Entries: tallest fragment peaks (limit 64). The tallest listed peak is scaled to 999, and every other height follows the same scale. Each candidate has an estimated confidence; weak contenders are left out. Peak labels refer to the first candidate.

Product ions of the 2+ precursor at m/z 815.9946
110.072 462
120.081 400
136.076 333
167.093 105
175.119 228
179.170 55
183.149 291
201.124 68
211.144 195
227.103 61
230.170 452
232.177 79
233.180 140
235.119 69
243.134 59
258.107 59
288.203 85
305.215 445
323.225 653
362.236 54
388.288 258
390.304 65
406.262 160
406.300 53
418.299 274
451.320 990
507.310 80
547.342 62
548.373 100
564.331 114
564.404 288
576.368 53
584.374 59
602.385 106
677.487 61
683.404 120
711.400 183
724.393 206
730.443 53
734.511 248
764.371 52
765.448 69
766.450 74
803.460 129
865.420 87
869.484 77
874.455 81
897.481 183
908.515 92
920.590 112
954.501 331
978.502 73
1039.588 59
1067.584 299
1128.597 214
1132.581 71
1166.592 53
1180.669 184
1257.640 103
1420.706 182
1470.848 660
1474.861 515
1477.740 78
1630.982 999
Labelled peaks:
451.320	y1 +K[TMTpro]
564.404	y2 +I
677.487	y3 +I
734.511	y4 +G
920.590	y5 +W
406.262	b1 +[TMTpro]-T
507.310	b2 +T
564.331	b3 +G
711.400	b4 +F
897.481	b5 +W
954.501	b6 +G
1067.584	b7 +I
1180.669	b8 +I
683.404	a4
869.484	a5
1039.588	a7
1630.982	precursor
120.081	imm. F
305.215	tag ion
Shortlist:
  [TMTpro]-TTGFWGIIK[TMTpro]	secure, 99%
Modifications: a TMTpro tag on the N-terminus and a TMTpro tag on K9 | Elemental formula: C66[13C]14H125N13[15N]4O18 | Mass error: +0.4 ppm | Explained intensity: 42% | Bond coverage: 8 of 8 | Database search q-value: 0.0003 | From protein: Golgi pH regulator (LOC103061461, A0A9F2R6H4) | Residues: 224-232 | Taxon: Python bivittatus | Measured neutral mass: 1629.975 Da

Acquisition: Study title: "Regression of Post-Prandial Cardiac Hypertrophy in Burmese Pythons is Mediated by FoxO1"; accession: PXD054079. Organism: Python bivittatus. The sample: material: heart ventricle tissue; mixed: pooled feeding timepoints (TMT multiplex). Digested with trypsin. What were the spectra measured on? Q Exactive HF-X. Fragments with a clear isotope pattern were recalculated as singly charged ions.